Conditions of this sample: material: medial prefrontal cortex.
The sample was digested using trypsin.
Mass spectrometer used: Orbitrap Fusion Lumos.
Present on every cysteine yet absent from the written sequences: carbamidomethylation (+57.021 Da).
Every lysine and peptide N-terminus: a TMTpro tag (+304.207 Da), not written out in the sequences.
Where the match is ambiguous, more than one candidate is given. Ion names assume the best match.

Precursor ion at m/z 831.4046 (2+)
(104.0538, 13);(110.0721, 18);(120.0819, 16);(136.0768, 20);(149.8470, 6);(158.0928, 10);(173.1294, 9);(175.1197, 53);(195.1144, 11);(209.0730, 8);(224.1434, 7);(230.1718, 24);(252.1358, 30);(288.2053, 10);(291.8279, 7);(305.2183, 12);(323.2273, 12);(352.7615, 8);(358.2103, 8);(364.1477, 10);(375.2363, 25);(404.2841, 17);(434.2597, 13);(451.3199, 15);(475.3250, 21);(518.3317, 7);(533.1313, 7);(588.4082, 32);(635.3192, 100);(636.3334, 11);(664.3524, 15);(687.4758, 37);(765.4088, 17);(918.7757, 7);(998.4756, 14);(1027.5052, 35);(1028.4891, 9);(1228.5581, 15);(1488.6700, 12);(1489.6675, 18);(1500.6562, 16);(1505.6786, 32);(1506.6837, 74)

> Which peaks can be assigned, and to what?
104.0538: imm M, 120.0819: imm F, 158.0928: y1-NH3, 175.1197: y1, 288.2053: y2, 305.2183: tag ion, 358.2103: y3-NH3, 375.2363: y3, 434.2597: b1, 635.3192: y5, 664.3524: b3, 765.4088: b4, 998.4756: y8, 1027.5052: b6, 1228.5581: y10

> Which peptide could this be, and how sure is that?
#1 ETETFDMESLR, 0.99

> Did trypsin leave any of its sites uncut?
None.

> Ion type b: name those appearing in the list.
b1, b3, b4 and b6.

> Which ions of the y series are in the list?
y1, y2, y3, y5, y8 and y10.

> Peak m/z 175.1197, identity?
The peak at m/z 175.1197 is y1: the last residue (R), charge 1+.